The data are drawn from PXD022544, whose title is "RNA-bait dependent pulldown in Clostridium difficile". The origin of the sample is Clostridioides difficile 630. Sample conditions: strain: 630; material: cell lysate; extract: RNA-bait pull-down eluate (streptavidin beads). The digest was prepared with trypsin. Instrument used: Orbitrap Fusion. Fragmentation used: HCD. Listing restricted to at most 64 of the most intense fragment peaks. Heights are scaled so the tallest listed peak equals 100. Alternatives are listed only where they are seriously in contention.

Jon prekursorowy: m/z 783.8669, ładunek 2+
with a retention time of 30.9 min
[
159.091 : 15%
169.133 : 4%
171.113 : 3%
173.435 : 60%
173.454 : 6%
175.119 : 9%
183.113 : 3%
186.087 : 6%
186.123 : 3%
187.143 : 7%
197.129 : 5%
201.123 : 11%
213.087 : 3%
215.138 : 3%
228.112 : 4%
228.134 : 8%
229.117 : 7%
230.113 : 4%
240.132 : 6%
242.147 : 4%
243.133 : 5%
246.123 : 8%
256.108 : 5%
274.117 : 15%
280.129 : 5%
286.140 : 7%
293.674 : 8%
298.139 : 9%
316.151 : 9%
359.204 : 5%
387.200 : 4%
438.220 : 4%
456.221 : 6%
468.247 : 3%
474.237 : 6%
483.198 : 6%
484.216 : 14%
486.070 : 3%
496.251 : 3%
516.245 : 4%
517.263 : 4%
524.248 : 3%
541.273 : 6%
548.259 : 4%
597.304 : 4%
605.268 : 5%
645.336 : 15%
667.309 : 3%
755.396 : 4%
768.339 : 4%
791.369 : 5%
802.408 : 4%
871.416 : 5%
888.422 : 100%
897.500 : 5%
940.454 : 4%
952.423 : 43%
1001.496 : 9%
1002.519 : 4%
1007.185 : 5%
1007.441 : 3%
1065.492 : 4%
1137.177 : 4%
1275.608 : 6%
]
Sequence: EVSWLPSYGPEM[+15.9949]R (confidence 99%)
Modified residues: oxidation on M12 | Elemental formula: C70H103N17O22S | Calculated monoisotopic mass: 1565.7184 Da | Mass error: +0.5 ppm | Bond coverage: 8 of 12 | Protein match: Ferredoxin/flavodoxin oxidoreductase,gamma subunit (CD630_01180, Q18CK6) | Neutral mass: 1565.719 Da | Order taken from the database: E1-V2, P6-S7, P10-M12
Matched peaks:
- 175.119: y1
- 548.259: y4
- 605.268: y5
- 768.339: y6
- 952.423: y8
- 1065.492: y9
- 229.117: b2
- 316.151: b3
- 387.200: y3-64
- 541.273: y5-64
- 791.369: y7-64
- 888.422: y8-64
- 524.248: y9-18^2+
- 298.139: b3-18
- 484.216: b4-18
- 597.304: b5-18
- 201.123: a2
- 159.091: imm(W)